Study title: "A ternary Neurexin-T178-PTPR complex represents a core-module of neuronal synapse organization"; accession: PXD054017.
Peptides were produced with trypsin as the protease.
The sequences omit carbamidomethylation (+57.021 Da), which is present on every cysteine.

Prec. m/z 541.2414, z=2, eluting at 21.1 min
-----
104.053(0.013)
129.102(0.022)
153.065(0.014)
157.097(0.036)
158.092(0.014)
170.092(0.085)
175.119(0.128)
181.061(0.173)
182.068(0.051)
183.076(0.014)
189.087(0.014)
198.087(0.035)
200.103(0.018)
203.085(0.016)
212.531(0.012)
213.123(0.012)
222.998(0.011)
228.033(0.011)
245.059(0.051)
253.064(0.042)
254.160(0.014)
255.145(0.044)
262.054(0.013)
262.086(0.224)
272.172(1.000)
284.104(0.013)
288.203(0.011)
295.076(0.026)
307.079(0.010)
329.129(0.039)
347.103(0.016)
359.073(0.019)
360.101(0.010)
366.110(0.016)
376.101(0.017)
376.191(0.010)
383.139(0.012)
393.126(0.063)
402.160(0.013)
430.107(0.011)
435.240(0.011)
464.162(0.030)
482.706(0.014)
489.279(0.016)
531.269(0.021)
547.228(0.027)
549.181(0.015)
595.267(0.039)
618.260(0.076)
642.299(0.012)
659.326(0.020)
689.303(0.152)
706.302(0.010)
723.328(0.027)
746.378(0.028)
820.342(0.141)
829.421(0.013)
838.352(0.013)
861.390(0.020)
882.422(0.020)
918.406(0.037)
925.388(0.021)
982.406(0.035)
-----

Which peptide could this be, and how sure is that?
VGSDQCM[+15.9949]LR
Chance of being right: 99%
Next best: none

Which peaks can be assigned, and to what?
820.342 -> y6-H2O+, 175.119 -> y1+, 595.267 -> y4+, 918.406 -> y8-CH4SO+, 157.097 -> b2+, 982.406 -> y8+, 723.328 -> y5+, 129.102 -> a2+, 531.269 -> y4-CH4SO+, 925.388 -> y7+, 659.326 -> y5-CH4SO+, 861.390 -> y7-CH4SO+, 482.706 -> y8-H2O++, 158.092 -> y1-NH3+, 104.053 -> imm M, 838.352 -> y6+, 288.203 -> y2+, 435.240 -> y3+, 706.302 -> y5-NH3+
Probable second peptide in the scan: NM[+15.9949]MAACDPR, charge 2, m/z 541.21; its peaks: 262.086 -> b2+, 272.172 -> y2+, 393.126 -> b3+, 464.162 -> b4+, 547.228 -> y4+, 689.303 -> y6+